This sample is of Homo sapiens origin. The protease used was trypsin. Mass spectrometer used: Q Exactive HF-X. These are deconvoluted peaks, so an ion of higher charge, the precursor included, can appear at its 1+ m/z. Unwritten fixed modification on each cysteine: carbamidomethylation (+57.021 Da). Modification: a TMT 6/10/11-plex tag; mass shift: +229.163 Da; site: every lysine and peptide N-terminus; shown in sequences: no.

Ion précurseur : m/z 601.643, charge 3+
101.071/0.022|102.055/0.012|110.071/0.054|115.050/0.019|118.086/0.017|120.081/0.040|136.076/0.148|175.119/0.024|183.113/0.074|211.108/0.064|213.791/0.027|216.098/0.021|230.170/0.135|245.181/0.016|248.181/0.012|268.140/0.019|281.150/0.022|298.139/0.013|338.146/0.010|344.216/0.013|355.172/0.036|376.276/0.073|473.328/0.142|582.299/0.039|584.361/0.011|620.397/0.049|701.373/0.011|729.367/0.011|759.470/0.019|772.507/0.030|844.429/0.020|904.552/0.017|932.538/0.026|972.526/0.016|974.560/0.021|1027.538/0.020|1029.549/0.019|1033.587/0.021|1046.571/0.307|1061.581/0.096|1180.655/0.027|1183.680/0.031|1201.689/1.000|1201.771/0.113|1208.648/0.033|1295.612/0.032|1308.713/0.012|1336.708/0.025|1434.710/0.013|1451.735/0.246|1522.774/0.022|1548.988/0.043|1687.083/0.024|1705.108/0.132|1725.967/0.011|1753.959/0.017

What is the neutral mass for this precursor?
The neutral mass is 1801.907 Da, from (m/z − 1.00728) × 3.

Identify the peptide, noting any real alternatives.
GQKCEFQDAYV
How sure: 0.99

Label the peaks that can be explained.
mz,ion
118.086,y1
281.150,y2
772.507,b3
932.538,b4
1061.581,b5
1208.648,b6
1336.708,b7
1451.735,b8
1522.774,b9
1434.710,b8-NH3
1033.587,a5
1180.655,a6
1308.713,a7
101.071,imm Q
102.055,imm E
120.081,imm F
136.076,imm Y
230.170,cleaved tag

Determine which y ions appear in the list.
y1 and y2.